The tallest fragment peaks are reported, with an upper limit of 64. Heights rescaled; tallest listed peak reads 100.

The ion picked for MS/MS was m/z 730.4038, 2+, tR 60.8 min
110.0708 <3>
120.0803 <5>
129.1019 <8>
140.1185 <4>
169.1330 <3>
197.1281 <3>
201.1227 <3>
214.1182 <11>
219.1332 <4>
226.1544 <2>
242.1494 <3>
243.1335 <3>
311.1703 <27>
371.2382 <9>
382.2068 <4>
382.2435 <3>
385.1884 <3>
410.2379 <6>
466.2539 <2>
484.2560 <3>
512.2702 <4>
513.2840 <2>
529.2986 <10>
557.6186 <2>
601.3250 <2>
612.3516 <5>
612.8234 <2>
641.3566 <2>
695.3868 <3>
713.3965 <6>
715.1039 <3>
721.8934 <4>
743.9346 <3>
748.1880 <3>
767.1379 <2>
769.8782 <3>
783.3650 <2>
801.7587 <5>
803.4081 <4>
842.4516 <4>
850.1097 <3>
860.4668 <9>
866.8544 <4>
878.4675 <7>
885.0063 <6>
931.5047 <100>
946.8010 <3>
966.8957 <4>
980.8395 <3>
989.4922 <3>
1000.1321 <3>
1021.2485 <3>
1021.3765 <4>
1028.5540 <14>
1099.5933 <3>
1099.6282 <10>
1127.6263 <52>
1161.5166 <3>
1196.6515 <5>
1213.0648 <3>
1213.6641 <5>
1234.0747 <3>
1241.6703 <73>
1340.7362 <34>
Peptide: KPGMVVTFAPVNVT
Probability: 0.99
Formula: C67H110N16O18S
Observed mass: 1458.793 Da
Stretches of unproven order: K1-P2, G3-V5
Matched peaks: {"y2": 219.13, "y5": 529.30, "b2": 226.15, "b5": 513.28, "b6": 612.35, "b7": 713.40, "b8": 860.47, "b9": 931.50, "b9++": 466.25, "b10": 1028.55, "b11": 1127.63, "b12": 1241.67, "b13": 1340.74, "y2-H2O": 201.12, "y5-NH3": 512.27, "b7-H2O": 695.39, "b8-H2O": 842.45, "b12-NH3++": 612.82, "a11": 1099.63, "parent-NH3++": 721.89, "PV-CO internal": 169.13, "PV internal": 197.13, "VN internal": 214.12, "PVN internal": 311.17, "APVN internal": 382.21, "PGMV internal": 385.19, "PVNV internal": 410.24, "PGMVV internal": 484.26, "Imm-F": 120.08}

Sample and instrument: Material from Bos taurus was analysed. The workflow contained no protease digestion step.